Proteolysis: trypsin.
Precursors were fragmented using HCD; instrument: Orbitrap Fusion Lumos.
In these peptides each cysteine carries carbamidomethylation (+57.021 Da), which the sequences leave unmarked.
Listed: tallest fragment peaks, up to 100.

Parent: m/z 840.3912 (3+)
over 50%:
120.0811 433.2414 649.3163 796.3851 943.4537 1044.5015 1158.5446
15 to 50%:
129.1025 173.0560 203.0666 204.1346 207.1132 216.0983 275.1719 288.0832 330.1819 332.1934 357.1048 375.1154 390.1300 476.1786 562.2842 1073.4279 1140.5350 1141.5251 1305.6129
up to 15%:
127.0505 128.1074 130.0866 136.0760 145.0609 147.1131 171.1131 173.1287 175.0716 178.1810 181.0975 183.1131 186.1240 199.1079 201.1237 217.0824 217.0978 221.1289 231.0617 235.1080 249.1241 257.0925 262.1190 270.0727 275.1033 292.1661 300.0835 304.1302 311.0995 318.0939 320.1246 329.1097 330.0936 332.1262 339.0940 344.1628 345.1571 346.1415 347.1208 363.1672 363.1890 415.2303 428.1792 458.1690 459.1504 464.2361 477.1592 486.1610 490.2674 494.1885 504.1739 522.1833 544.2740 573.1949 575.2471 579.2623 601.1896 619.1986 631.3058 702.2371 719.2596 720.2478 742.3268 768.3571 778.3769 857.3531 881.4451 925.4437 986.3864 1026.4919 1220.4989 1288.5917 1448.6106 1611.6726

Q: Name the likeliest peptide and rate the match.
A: {"VTFAPTYKYDLFSEDYDTSEK": "99%"}

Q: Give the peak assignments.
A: [(120.0811, "immonium F"), (129.1025, "y1-H2O"), (130.0866, "y1-NH3"), (136.0760, "immonium Y"), (147.1131, "y1"), (173.1287, "a2"), (183.1131, "b2-H2O"), (201.1237, "b2"), (330.1819, "b3-H2O"), (363.1890, "y3"), (464.2361, "y4"), (579.2623, "y5"), (742.3268, "y6"), (857.3531, "y7"), (1073.4279, "y9"), (1220.4989, "y10"), (1448.6106, "y12"), (1611.6726, "y13")]

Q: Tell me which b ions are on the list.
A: b2.

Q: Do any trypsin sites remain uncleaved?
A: 1, on the C-terminal side of K8.

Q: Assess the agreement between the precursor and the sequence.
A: Compared with the calculated m/z (840.3882), the error amounts to +3.6 ppm.

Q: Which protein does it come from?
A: Synaptojanin-1 (Synj1, Q8CHC4, Mus musculus), residues 778 to 798.